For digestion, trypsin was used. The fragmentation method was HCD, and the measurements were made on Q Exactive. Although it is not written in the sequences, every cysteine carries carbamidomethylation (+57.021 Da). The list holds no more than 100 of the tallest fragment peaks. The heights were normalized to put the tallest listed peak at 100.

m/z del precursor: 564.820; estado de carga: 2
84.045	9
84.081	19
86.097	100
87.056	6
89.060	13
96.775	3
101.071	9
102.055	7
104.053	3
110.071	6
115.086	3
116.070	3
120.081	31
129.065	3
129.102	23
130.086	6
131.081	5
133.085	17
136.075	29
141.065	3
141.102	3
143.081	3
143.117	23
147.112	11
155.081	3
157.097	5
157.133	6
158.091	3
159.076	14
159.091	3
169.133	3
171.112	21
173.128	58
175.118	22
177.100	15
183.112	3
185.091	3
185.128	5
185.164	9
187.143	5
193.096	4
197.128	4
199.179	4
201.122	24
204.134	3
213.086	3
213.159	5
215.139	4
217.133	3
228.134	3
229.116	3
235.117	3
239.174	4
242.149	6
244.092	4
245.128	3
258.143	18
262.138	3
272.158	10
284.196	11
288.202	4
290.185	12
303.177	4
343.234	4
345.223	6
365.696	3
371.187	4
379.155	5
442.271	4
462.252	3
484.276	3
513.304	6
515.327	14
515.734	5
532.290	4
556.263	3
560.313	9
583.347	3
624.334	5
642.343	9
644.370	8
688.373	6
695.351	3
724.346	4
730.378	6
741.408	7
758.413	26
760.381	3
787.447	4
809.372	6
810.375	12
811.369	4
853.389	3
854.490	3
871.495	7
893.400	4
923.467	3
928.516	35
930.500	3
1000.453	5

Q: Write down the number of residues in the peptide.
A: 11 amino acid residues.

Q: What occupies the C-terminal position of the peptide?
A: R, arginine.

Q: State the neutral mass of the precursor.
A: 1127.625 Da, where the mass equals 2 times (m/z − 1.00728).

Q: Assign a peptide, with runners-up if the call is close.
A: SLGLNEGLGLR
Estimated probability: 99%

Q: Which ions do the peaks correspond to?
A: 84.045 is E-H2O immonium, 86.097 is L/I immonium, 87.056 is N immonium, 102.055 is E immonium, 158.091 is y1-NH3, 173.128 is a2, 175.118 is y1, 183.112 is b2-H2O, 201.122 is b2, 228.134 is int. GLG, 258.143 is b3, 284.196 is int. LGL, 288.202 is y2, 345.223 is y3, 515.327 is y5, 644.370 is y6, 758.413 is y7, 871.495 is y8, 928.516 is y9

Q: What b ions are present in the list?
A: b2 and b3.